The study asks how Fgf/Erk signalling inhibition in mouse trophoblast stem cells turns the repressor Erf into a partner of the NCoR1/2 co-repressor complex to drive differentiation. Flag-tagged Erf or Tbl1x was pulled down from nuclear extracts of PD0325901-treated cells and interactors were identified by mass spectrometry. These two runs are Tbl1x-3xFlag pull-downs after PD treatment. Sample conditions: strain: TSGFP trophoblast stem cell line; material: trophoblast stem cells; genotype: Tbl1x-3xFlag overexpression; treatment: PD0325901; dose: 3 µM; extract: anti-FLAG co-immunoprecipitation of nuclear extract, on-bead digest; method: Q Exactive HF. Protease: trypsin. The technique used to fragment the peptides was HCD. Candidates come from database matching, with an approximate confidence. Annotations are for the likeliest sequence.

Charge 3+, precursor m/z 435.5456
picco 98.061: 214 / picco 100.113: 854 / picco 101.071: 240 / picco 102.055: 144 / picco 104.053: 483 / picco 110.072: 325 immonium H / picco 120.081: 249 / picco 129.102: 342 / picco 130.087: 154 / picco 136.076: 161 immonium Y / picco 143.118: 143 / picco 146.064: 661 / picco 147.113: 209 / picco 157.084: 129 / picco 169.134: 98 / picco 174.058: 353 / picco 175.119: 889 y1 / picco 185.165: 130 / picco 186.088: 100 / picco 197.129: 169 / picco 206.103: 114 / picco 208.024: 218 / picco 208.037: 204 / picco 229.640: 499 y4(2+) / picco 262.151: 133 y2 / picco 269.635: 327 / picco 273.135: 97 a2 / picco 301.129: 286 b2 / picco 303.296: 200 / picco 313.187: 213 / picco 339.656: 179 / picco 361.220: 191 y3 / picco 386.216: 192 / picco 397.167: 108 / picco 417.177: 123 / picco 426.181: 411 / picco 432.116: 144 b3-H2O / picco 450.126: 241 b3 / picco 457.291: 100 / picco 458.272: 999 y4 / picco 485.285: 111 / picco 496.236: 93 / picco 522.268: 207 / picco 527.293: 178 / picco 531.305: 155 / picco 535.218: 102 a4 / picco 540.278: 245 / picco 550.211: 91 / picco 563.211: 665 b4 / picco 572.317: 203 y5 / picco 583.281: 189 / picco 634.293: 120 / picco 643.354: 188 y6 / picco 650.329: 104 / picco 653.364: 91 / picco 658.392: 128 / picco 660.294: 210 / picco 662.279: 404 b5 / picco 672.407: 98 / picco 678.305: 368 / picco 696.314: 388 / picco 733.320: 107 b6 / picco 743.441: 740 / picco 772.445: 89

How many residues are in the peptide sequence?
11 amino acid residues.

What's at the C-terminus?
R, arginine.

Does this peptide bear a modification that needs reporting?
Yes. Modification entry: methylthio (MMTS) blocking on C3.

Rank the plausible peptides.
HYC[Methylthio]IVANPVSR (99%)

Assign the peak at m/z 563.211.
The peak at m/z 563.211 belongs to b4, i.e. the first 4 residues (HYCI), charge 1+.

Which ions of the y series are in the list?
y1, y2, y3, y4, y5 and y6.

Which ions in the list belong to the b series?
b2, b3, b4, b5 and b6.